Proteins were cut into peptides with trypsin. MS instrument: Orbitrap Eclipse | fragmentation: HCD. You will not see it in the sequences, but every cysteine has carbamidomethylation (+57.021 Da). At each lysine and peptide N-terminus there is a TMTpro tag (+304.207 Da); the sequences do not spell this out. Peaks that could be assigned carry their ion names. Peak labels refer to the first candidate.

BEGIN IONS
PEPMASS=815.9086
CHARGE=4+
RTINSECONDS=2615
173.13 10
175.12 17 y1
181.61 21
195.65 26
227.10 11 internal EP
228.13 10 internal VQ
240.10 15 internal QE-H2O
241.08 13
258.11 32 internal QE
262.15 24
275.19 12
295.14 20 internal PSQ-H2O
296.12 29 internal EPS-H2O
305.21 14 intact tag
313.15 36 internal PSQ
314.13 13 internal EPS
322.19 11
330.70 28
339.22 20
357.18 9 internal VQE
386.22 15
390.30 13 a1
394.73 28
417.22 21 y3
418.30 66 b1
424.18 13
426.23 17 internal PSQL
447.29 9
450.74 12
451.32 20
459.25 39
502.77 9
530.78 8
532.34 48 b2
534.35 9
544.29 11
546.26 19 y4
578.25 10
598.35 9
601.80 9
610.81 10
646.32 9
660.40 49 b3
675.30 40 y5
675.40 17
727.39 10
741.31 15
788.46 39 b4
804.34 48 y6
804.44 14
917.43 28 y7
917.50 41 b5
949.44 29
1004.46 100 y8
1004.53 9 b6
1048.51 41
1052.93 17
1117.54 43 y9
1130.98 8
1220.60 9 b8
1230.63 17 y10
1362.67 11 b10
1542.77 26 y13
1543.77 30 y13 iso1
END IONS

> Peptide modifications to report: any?
No modification to report.

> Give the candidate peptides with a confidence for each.
INQQESTDAAVQEPSQLISLEEENQR, probability 0.99

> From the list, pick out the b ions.
b1, b2, b3, b4, b5, b6, b8 and b10.

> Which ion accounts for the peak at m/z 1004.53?
The peak at m/z 1004.53 is the ion b6, which here means the first 6 residues (INQQES), charge 1+.

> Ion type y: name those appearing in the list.
y1, y3, y4, y5, y6, y7, y8, y9, y10 and y13.